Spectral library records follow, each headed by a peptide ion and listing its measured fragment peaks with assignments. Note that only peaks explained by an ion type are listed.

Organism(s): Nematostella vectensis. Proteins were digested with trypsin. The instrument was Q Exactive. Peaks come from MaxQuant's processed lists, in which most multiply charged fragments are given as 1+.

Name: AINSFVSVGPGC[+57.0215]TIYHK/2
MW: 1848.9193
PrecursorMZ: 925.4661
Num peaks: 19
129.102 17 y1-18
147.113 6 y1
157.134 14 a2
185.128 14 b2
284.168 14 y2
299.172 9 b3
315.166 5 int. INS
331.138 6 int. NSF-18
349.149 10 int. NSF
368.193 15 b4-18
386.203 8 b4
447.233 12 y3
533.273 6 b5
975.471 35 y8
1032.491 100 y9
1131.570 13 y10
1218.594 75 y11
1317.671 39 y12
1464.726 7 y13
Estimated probability: 0.99

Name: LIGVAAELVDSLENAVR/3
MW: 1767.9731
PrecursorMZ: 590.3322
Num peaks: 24
129.102 19 int. GV-28
157.097 6 int. GV
175.119 28 y1
199.180 48 a2
201.125 4 int. SL
227.176 9 b2
228.135 6 int. GVA
272.124 7 int. AAE
274.187 10 y2
284.198 6 b3
341.217 7 int. IGVA
345.226 4 y3
385.210 6 int. AAEL
442.245 5 y4-17
459.266 39 y4
570.297 5 y5-18
588.310 54 y5
654.383 31 b7
701.394 24 y6
767.467 17 b8
788.425 43 y7
885.445 8 y8-18
903.453 100 y8
1002.520 24 y9
Estimated probability: 0.99